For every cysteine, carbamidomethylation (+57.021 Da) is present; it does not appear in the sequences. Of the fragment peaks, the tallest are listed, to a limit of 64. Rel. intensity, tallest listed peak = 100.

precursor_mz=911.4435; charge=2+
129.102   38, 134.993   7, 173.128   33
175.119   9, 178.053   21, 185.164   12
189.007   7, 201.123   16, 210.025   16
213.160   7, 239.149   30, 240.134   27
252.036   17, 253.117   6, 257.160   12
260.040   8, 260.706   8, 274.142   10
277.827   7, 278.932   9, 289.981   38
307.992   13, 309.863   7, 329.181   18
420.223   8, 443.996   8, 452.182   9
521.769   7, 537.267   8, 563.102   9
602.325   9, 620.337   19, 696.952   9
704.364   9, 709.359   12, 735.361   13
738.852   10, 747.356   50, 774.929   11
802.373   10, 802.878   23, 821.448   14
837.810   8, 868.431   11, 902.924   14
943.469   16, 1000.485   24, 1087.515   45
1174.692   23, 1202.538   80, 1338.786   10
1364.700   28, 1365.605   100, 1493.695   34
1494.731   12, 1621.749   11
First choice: SLQKYDSGSFATQAYR 99%
PTMs: none | Elemental formula: C80H120N22O27 | Error: +1.7 ppm | Explained intensity: 54% | Protein: Putative monooxygenase p33MONOX (KIAA1191, Q96A73) | Protein positions: 230-245 | Species: Homo sapiens | Precursor neutral mass: 1820.872 Da | Order not shown by the fragments: S1-L2, S9-F10, A11-Y15
Annotated peaks:
129.102   38 ?, 134.993   7 ?, 173.128   33 a2
175.119   9 y1, 178.053   21 ?, 185.164   12 ?
189.007   7 ?, 201.123   16 b2, 210.025   16 ?
213.160   7 ?, 239.149   30 ?, 240.134   27 ?
252.036   17 ?, 253.117   6 ?, 257.160   12 int(QK)
260.040   8 ?, 260.706   8 ?, 274.142   10 ?
277.827   7 ?, 278.932   9 ?, 289.981   38 ?
307.992   13 ?, 309.863   7 ?, 329.181   18 b3
420.223   8 int(QKY), 443.996   8 ?, 452.182   9 ?
521.769   7 ?, 537.267   8 ?, 563.102   9 ?
602.325   9 b5-H2O, 620.337   19 b5, 696.952   9 ?
704.364   9 ?, 709.359   12 y6, 735.361   13 b6
738.852   10 ?, 747.356   50 y13++, 774.929   11 ?
802.373   10 y14-H2O++, 802.878   23 y14-NH3++, 821.448   14 ?
837.810   8 ?, 868.431   11 ?, 902.924   14 precursor-NH3++
943.469   16 y8, 1000.485   24 y9, 1087.515   45 y10
1174.692   23 ?, 1202.538   80 y11, 1338.786   10 ?
1364.700   28 ?, 1365.605   100 y12, 1493.695   34 y13
1494.731   12 ?, 1621.749   11 y14

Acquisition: Organisms in this study: Homo sapiens and Mus musculus. Proteolysis: trypsin. Instrument used: Q Exactive.